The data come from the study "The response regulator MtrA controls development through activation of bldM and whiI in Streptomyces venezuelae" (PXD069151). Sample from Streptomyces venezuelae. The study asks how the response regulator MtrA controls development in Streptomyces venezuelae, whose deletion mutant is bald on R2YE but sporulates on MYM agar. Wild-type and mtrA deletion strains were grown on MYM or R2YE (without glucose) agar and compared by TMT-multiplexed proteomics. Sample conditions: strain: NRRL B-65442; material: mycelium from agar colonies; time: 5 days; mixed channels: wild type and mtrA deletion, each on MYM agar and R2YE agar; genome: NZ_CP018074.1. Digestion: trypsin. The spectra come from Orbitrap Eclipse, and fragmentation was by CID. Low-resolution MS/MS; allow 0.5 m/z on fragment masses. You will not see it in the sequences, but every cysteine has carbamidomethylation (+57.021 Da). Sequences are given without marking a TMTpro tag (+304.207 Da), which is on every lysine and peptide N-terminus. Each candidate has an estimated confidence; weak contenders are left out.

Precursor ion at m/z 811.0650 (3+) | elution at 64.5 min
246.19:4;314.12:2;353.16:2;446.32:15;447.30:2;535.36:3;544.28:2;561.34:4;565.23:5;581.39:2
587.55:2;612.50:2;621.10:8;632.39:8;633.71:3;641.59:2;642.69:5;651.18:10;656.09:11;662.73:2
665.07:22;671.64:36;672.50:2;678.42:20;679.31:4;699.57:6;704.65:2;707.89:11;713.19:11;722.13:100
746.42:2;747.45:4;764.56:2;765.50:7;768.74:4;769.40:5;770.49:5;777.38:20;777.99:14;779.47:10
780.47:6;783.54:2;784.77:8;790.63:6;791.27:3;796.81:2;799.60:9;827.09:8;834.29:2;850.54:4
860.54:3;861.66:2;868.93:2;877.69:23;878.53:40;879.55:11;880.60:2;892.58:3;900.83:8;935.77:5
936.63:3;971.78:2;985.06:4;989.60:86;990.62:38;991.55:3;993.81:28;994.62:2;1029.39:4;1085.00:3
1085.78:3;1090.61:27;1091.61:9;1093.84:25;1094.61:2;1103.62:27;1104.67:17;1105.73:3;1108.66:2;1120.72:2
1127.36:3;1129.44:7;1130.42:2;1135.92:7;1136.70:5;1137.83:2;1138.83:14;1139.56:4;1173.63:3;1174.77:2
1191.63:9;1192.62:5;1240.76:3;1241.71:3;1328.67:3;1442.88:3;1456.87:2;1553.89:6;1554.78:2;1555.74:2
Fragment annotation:
246.19: y2 +AR
446.32: y4 +AE
561.34: y5 +D
632.39: y6 +A
779.47: y7 +F
892.58: y8 +L
989.60: y9 +P
1103.62: y10 +N
1240.76: y11 +H
621.10: y11++
671.64: y12++ +T
1456.87: y13 +D
1553.89: y14 +P
777.38: y14++
877.69: y16++ +SL
678.42: b4
765.50: b5 +S
878.53: b6 +L
1090.61: b8 +PD
1191.63: b9 +T
1328.67: b10 +H
665.07: b10++
1442.88: b11 +N
722.13: b11++
770.49: b12++ +P
827.09: b13++ +L
993.81: b16++ +FAD
1093.84: b18++ +AE
544.28: y5-NH3
747.45: b5-H2O
860.54: b6-H2O
1173.63: b9-H2O
656.09: b10-H2O++
713.19: b11-H2O++
535.36: a3
850.54: a6
447.30: y4 isotope
679.31: b4 isotope
780.47: y7 isotope
879.55: b6 isotope
990.62: y9 isotope
1091.61: b8 isotope
1104.67: y10 isotope
1174.77: b9-H2O isotope
1192.62: b9 isotope
1241.71: y11 isotope
1554.78: y14 isotope
Sequences that fit:
* GNSDSLPDTHNPLFADAEAR [99%]
Molecular formula: C97[13C]7H160N28[15N]2O37 | Intensity explained: 77% | Bonds covered: 14 of 19 | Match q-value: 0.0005 | Neutral mass: 2430.173 Da | Order taken from the database: G1-D4, A17-E18, A19-R20